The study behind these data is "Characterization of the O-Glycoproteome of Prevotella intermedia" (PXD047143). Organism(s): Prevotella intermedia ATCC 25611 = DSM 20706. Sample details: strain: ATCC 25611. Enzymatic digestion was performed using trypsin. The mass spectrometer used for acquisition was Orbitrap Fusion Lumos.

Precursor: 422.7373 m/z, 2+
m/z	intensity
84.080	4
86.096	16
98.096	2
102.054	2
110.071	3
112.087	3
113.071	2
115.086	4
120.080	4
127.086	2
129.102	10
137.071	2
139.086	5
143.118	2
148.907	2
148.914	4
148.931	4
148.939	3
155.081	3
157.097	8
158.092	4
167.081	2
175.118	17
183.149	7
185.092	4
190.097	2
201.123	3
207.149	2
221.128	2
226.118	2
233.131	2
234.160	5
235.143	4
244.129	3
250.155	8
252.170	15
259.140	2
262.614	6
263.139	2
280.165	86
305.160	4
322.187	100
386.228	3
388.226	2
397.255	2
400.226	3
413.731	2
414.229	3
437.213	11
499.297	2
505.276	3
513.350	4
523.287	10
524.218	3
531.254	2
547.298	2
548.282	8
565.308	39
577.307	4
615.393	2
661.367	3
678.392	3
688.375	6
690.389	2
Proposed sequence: S(-h2o)PIKDFR [fairly confident, 90%]
Bonds covered: 6 of 6
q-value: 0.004
Measured neutral mass: 843.460 Da
Stretches of unproven order: none
Ion assignments: 322.187 y_2, 280.165 b_3, 565.308 y_4, 175.118 y_1, 86.096 imm(L/I), 252.170 a_3, 437.213 y_3, 523.287 b_5, 548.282 y_4-NH3, 139.086 a_2, 84.080 imm(K-NH3), 158.092 y_1-NH3, 305.160 y_2-NH3, 120.080 imm(F), 244.129 KD internal, 678.392 y_5, 661.367 y_5-NH3, 505.276 b_5-H2O, 112.087 imm(R-NH3), 413.731 parent-H2O++, 167.081 b_2, 547.298 y_4-H2O, 388.226 y_6++